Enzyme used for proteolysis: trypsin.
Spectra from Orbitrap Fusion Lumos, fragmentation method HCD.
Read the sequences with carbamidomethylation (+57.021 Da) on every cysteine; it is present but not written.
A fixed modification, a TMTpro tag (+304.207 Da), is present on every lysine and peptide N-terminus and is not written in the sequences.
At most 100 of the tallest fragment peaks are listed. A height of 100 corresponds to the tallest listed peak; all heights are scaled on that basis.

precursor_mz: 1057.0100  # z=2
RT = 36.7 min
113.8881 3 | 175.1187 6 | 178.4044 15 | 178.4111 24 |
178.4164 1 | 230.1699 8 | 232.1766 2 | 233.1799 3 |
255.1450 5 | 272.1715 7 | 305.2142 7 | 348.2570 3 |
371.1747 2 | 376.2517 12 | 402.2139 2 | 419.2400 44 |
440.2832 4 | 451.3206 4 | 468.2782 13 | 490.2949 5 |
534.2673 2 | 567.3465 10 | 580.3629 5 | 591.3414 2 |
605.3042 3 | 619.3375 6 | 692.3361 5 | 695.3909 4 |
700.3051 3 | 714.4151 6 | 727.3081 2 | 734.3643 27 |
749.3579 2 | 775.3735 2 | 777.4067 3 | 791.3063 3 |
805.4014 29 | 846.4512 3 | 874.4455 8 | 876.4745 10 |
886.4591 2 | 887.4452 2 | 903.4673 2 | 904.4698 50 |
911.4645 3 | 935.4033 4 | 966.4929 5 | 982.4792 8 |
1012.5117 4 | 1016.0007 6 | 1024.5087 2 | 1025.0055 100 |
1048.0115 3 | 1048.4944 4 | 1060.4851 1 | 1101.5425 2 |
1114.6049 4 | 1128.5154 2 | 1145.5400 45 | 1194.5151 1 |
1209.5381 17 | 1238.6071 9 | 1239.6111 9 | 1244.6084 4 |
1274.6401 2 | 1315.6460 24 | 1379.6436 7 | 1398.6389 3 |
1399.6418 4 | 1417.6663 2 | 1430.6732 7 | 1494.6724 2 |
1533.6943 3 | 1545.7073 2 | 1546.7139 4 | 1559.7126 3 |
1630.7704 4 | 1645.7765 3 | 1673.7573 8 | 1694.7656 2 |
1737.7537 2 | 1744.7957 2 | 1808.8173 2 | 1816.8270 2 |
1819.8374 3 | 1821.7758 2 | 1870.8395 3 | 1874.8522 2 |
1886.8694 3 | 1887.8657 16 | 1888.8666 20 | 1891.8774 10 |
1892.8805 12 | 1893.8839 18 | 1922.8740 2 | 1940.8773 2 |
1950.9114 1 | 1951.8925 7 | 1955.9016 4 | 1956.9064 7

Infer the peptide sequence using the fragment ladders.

The precursor m/z of 1057.0100 at charge 2+ translates to a neutral mass of 2112.005 Da.

y ions, from the C-terminus, starting at water plus a proton (19.018):
y1 175.1187: +156.1009 = R
y2 272.1715: +97.0528 = P
y3 419.2400: +147.0685 = F
y4 534.2673: +115.0273 = D
y5 605.3042: +71.0369 = A
y6 692.3361: +87.0319 = S
y? 1209.5381: +517.2020 = a gap (residues unknown)
y? 1379.6436: +170.1055 = a mass that would fit A + V, or G + L/I
y? 1494.6724: +115.0288 = D
y? 1737.7537: +243.0813 = a mass that would fit D + Q, or E + N, or G + W
From the end of the y ladder to the whole peptide (MH+): 375.26 = A with the terminal +304.21

Stepping through the b ions from the N-terminus, beginning from a proton (1.007):
b1 376.2517: +375.2444 = A with the terminal +304.21
b2 490.2949: +114.0432 = N
b3 619.3375: +129.0426 = E
b4 734.3643: +115.0268 = D
b5 805.4014: +71.0371 = A
b6 904.4698: +99.0684 = V
b8 1114.6049: +210.1351 = a mass that would fit L/I + P
b9 1274.6401: +160.0352 = C(+57.02)
b? 1694.7656: +420.1255 = a gap (residues unknown)
The last b ion falls 400.24 short of MH+ minus water, which corresponds to a gap (residues unknown)

The complement of y 692.3361 lies 147.04 from b 1274.6401: M(+15.99)

Together the steps give ANEDAV<210.1351>CM(+15.99)SADFPR, with each open stretch written as its mass.

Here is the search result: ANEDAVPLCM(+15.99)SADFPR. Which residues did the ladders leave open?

- PL: calculated 210.137, observed 210.1351
Calculated mass 2111.994 Da; observed 2112.005 Da.

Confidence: confident
Ion assignments: y1 = 175.1187; y2 = 272.1715; y3 = 419.2400; y4 = 534.2673; y5 = 605.3042; y6 = 692.3361; y10 = 1209.5381; y12 = 1379.6436; y13 = 1494.6724; y15 = 1737.7537; b1 = 376.2517; b2 = 490.2949; b3 = 619.3375; b4 = 734.3643; b5 = 805.4014; b6 = 904.4698; b8 = 1114.6049; b9 = 1274.6401; b13 = 1694.7656; y2-NH3 = 255.1450; y3-NH3 = 402.2139; y7-CH4SO = 775.3735; y8-CH4SO = 935.4033; y10-CH4SO = 1145.5400; y11-CH4SO = 1244.6084; y12-CH4SO = 1315.6460; y13-CH4SO = 1430.6732; y14-CH4SO = 1559.7126; y15-CH4SO = 1673.7573; b6-H2O = 886.4591; b6-NH3 = 887.4452; b13-CH4SO = 1630.7704; a1 = 348.2570; a3 = 591.3414; a5 = 777.4067; a6 = 876.4745; p-CH4SO^2+ = 1025.0055; p-NH3^2+ = 1048.4944; internal-PLC = 371.1747; cleaved tag = 305.2142